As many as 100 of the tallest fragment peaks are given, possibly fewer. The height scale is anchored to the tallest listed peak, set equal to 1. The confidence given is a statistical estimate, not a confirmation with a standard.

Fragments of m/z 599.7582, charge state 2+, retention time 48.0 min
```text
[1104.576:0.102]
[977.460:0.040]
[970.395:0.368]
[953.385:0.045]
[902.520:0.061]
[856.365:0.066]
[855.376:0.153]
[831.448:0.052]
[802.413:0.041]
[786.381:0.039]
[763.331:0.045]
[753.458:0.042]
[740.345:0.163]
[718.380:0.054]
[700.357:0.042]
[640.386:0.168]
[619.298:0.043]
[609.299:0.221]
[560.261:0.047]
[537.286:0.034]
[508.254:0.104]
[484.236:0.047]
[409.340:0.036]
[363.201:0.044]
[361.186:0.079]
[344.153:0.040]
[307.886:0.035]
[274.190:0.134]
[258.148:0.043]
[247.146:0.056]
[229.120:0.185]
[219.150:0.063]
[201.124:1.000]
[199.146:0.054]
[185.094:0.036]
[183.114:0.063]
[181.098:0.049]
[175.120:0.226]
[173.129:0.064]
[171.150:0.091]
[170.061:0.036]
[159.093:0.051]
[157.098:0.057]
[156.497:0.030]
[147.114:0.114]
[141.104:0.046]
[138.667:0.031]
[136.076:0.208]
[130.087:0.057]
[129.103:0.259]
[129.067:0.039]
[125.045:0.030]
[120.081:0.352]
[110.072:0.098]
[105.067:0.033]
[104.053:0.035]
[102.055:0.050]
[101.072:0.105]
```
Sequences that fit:
1. DLDDMTFGER (prob. 0.99)
Error: +3.9 ppm
Intensity explained: 51%
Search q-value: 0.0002
From protein: Respiratory supercomplex factor 1, mitochondrial (RCF1, Q03713)
Position in protein: 14-23
Observed mass: 1197.502 Da
Interpreted peaks:
175.120 → y1 +R
361.186 → y3 +GE
508.254 → y4 +F
609.299 → y5 +T
740.345 → y6 +M
855.376 → y7 +D
970.395 → y8 +D
229.120 → b2 +DL
344.153 → y3-NH3
953.385 → y8-NH3
201.124 → a2
102.055 → immonium E
104.053 → immonium M
120.081 → immonium F

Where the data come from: organism=Saccharomyces cerevisiae. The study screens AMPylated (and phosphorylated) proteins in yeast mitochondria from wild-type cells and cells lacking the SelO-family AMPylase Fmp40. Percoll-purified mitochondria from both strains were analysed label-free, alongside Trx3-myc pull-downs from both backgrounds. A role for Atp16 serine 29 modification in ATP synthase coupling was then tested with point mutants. Enzyme used for proteolysis: trypsin. Fragmentation method: HCD.